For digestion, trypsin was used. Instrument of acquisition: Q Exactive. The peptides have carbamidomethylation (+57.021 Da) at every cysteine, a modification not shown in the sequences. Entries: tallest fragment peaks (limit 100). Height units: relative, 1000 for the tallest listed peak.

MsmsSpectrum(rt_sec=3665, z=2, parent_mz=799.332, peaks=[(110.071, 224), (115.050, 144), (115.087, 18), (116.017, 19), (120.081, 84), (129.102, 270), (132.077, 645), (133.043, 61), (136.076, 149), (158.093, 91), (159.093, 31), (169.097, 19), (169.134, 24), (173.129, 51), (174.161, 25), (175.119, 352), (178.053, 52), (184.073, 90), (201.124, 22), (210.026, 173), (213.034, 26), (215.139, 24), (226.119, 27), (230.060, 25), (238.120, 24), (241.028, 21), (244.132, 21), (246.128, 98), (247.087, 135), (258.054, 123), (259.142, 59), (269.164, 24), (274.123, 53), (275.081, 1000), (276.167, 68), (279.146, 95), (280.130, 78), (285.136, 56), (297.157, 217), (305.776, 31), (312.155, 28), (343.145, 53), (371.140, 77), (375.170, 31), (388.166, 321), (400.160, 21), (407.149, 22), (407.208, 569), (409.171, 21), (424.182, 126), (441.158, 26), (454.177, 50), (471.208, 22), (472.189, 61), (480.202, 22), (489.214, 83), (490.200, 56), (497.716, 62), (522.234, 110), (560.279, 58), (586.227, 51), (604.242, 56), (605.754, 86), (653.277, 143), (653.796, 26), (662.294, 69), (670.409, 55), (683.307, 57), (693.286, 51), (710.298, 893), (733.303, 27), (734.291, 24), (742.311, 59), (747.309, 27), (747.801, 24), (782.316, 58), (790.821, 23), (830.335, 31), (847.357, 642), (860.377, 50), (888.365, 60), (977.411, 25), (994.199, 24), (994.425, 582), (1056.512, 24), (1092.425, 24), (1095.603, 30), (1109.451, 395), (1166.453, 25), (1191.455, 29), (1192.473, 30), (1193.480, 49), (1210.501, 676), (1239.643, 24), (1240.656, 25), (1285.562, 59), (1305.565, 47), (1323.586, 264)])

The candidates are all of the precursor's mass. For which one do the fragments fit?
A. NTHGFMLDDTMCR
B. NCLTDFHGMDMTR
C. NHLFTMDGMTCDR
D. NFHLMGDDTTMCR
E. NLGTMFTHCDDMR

Choice B, NCLTDFHGMDMTR.

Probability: 0.99
Explained peaks: 175.119 [y(1)] | 276.167 [y(2)] | 407.208 [y(3)] | 522.234 [y(4)] | 653.277 [y(5)] | 710.298 [y(6)] | 847.357 [y(7)] | 424.182 [y(7)++] | 994.425 [y(8)] | 497.716 [y(8)++] | 1109.451 [y(9)] | 1210.501 [y(10)] | 605.754 [y(10)++] | 1323.586 [y(11)] | 662.294 [y(11)++] | 742.311 [y(12)++] | 275.081 [b(2)] | 388.166 [b(3)] | 489.214 [b(4)] | 604.242 [b(5)] | 888.365 [b(7)] | 1191.455 [b(10)] | 158.093 [y(1)-NH3] | 259.142 [y(2)-NH3] | 830.335 [y(7)-NH3] | 1092.425 [y(9)-NH3] | 1193.480 [y(10)-NH3] | 1305.565 [y(11)-H2O] | 258.054 [b(2)-NH3] | 371.140 [b(3)-NH3] | 471.208 [b(4)-H2O] | 472.189 [b(4)-NH3] | 586.227 [b(5)-H2O] | 733.303 [b(6)-H2O] | 247.087 [a(2)] | 860.377 [a(7)] | 790.821 [p-NH3++] | 215.139 [LT internal] | 246.128 [CL-CO internal] | 274.123 [CL internal] | 285.136 [FH internal] | 375.170 [CLT internal] | 400.160 [DFH internal] | 441.158 [HGMD internal] | 490.200 [CLTD internal] | 110.071 [Imm-H] | 120.081 [Imm-F] | 133.043 [Imm-C(cam)]